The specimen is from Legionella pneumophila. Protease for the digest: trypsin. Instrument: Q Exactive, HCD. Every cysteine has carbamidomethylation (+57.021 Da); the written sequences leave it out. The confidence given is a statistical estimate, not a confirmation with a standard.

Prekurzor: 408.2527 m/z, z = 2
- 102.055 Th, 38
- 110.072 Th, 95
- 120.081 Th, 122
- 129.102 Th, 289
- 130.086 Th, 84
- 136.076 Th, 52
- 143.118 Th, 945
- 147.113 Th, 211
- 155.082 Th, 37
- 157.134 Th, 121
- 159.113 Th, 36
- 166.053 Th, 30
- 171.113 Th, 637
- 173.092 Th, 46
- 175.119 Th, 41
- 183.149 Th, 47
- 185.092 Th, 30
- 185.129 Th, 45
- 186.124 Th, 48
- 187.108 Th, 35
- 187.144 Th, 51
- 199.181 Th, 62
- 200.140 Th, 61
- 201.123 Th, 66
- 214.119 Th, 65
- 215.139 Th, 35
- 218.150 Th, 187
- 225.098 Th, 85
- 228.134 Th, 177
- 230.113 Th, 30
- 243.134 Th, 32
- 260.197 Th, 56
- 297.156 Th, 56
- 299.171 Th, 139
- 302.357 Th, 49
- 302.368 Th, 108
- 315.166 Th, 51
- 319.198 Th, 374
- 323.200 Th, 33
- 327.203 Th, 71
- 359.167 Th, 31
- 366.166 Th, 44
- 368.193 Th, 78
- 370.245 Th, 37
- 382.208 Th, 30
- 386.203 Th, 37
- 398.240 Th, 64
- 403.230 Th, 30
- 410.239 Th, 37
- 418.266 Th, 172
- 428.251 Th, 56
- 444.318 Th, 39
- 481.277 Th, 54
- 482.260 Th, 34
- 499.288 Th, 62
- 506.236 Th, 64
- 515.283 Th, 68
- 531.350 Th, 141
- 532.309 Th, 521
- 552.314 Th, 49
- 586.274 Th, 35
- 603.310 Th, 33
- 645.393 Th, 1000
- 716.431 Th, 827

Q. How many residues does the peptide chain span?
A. The peptide has 8 residues.

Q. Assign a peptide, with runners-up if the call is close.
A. VAINVTAK - 0.99

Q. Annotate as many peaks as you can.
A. 129.102: y1-H2O | 130.086: y1-NH3 | 143.118: a2 | 147.113: y1 | 155.082: int TA-H2O | 157.134: int AI-CO | 171.113: b2 | 173.092: int TA | 185.129: int AI | 186.124: int NV-CO | 200.140: y2-H2O | 201.123: y2-NH3 | 214.119: int NV | 218.150: y2 | 228.134: int IN | 297.156: int NVT-H2O | 299.171: int AIN | 315.166: int NVT | 319.198: y3 | 323.200: y6^2+ | 327.203: int INV | 370.245: a4 | 386.203: int NVTA | 398.240: b4 | 418.266: y4 | 428.251: int INVT | 515.283: y5-NH3 | 532.309: y5 | 645.393: y6 | 716.431: y7

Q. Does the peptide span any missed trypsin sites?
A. No missed sites.

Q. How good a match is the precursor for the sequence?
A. With a calculated m/z of 408.2529, the error comes to -0.5 ppm.